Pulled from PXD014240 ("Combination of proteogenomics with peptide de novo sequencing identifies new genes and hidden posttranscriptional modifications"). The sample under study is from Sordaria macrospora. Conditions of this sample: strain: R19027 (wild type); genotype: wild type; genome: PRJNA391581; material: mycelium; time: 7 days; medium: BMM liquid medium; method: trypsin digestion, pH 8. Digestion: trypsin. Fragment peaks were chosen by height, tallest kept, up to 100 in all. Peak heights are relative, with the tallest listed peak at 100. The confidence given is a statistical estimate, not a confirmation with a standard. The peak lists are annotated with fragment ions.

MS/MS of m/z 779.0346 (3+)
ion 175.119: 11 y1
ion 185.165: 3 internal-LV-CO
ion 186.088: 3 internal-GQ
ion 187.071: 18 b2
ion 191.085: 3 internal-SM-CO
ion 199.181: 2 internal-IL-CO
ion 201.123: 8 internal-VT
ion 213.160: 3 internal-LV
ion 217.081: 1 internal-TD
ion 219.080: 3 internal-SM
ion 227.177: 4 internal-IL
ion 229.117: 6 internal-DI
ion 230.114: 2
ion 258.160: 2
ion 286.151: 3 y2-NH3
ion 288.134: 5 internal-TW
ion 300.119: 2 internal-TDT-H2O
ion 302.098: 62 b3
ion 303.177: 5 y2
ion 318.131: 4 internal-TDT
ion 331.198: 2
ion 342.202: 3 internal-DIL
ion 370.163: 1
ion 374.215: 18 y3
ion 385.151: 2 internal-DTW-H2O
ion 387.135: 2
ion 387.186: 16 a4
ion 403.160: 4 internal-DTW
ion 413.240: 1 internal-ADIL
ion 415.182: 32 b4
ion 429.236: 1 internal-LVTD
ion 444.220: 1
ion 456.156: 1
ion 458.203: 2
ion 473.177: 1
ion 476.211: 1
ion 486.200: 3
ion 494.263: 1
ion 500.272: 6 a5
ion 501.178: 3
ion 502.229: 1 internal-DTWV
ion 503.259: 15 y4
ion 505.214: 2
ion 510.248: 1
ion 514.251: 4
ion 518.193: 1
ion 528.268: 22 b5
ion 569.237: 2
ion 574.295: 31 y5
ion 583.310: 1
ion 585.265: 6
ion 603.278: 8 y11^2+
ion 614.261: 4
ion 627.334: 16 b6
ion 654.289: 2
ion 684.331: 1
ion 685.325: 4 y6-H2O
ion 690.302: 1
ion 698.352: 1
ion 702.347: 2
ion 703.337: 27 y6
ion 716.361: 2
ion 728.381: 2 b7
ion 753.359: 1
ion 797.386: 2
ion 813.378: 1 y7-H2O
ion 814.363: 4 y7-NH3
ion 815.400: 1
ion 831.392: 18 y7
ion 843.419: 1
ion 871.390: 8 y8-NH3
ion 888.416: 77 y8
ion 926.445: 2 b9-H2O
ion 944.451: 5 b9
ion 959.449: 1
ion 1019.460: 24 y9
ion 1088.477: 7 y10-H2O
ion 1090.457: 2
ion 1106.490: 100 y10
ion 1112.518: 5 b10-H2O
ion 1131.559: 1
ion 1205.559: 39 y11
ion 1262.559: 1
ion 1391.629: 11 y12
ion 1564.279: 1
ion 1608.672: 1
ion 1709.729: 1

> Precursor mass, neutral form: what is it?
The expression (m/z − 1.00728) × 3 evaluates to 2334.082 Da.

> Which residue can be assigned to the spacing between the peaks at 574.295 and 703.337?
The interval measures 129.042 and matches glutamate (E), residue mass 129.043.

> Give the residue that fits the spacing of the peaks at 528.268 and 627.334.
The two peaks differ by 99.066; this matches valine (V), residue mass 99.068.

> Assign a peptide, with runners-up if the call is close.
- DADILVTDTWVSMGQEAEAQR, 99%

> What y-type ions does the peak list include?
y1, y2, y3, y4, y5, y6, y7, y8, y9, y10, y11 and y12.

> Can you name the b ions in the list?
b2, b3, b4, b5, b6, b7 and b9.